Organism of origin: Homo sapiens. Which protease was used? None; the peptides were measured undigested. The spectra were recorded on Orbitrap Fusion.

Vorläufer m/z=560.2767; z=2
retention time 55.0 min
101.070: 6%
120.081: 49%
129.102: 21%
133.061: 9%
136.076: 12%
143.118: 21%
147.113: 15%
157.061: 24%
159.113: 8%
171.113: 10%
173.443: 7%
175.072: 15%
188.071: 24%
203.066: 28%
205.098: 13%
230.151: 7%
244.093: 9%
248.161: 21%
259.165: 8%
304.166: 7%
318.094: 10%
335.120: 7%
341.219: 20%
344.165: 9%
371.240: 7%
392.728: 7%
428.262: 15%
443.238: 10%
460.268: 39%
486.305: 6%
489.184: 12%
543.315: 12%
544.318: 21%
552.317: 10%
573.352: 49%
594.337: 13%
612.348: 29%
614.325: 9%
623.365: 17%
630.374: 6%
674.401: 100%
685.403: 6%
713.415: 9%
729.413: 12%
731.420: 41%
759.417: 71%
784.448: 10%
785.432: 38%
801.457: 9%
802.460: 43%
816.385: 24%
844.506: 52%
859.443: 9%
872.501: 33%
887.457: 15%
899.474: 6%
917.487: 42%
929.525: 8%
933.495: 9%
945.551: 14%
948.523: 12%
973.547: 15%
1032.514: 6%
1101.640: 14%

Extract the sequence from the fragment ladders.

For precursor m/z 560.2767 and charge 2+: neutral mass 1118.539 Da.

The y ladder begins at 19.018 (water plus a proton) and is read from the C-terminus:
y1 205.098: +186.080 = W
y2 304.166: +99.068 = V
y3 460.268: +156.102 = R
y4 573.352: +113.084 = L/I
y5 674.401: +101.049 = T
y6 802.460: +128.059 = Q
y7 917.487: +115.027 = D
y8 1032.514: +115.027 = D
Interval from the last y ion to the full peptide (MH+): 87.03 = S

b series, N-terminal residue first, counted from a proton (1.007):
b2 203.066: +202.059 = a mass that would fit A + M, or C + V, or D + S
b3 318.094: +115.028 = D
b? 816.385: +498.291 = a gap of unknown composition
Last b ion to whole peptide (MH+, less water): 285.15 = a mass that would fit E + R, or V + W

This spectrum was matched to SDDQTIRVW, which has a computed mass of 1118.536 Da. The steps do not tell L from I, so the letters chosen there are not shown by the ladders.

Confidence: very strong, 99%
Matched peaks: 101.070 [immonium Q], 175.072 [a2], 203.066 [b2], 205.098 [y1], 304.166 [y2], 318.094 [b3], 371.240 [TIR internal], 392.728 [y6-H2O++], 443.238 [y3-NH3], 460.268 [y3], 573.352 [y4], 674.401 [y5], 784.448 [y6-H2O], 785.432 [y6-NH3], 802.460 [y6], 816.385 [b7], 899.474 [y7-H2O], 917.487 [y7], 1032.514 [y8]
Probably mixed in: RTAVPSFLTK (2+, m/z 560.33): 147.113 [y1], 248.161 [y2], 428.262 [b4], 612.348 [b6], 759.417 [b7], 872.501 [b8], 973.547 [b9]